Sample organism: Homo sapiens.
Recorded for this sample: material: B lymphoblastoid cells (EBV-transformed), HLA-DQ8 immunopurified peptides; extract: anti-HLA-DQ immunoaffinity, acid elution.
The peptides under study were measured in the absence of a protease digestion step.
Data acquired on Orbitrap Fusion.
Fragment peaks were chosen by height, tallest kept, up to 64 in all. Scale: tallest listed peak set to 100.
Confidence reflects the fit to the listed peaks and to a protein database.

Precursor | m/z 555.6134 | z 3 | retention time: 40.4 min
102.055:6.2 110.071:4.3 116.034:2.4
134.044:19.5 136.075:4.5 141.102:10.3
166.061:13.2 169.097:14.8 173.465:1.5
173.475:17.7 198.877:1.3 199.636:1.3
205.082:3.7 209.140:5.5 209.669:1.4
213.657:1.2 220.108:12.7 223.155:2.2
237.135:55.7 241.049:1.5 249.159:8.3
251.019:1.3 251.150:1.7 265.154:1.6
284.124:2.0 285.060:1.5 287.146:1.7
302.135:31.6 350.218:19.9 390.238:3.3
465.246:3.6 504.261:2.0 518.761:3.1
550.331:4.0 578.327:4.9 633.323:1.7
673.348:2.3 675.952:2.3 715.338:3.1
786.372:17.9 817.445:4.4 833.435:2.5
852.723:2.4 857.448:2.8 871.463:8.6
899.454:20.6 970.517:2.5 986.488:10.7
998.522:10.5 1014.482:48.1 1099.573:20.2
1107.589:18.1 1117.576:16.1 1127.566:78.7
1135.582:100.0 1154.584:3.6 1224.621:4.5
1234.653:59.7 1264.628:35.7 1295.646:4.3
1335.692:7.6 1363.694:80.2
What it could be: {"VHIDIADRSQVEPAD": "near certain"}
Error: +1.1 ppm | Share of listed intensity explained: 57% | Bond coverage: 9 of 14 | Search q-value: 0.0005 | Protein's organism: Homo sapiens | Neutral mass: 1663.818 Da | Order not fixed by the main ion series: V1-H2, A6-Q10
Explained peaks: 102.055 [immonium E], 110.071 [immonium H], 116.034 [y1-H2O], 134.044 [y1], 141.102 [PA-CO internal], 169.097 [PA internal], 205.082 [y2], 209.140 [a2], 223.155 [HI-CO internal], 237.135 [b2], 251.150 [HI internal], 284.124 [y3-H2O], 302.135 [y3], 350.218 [b3], 465.246 [b4], 550.331 [a5], 578.327 [b5], 673.348 [b12-H2O++], 1107.589 [a10], 1117.576 [b10-H2O], 1135.582 [b10], 1234.653 [b11], 1335.692 [a12], 1363.694 [b12]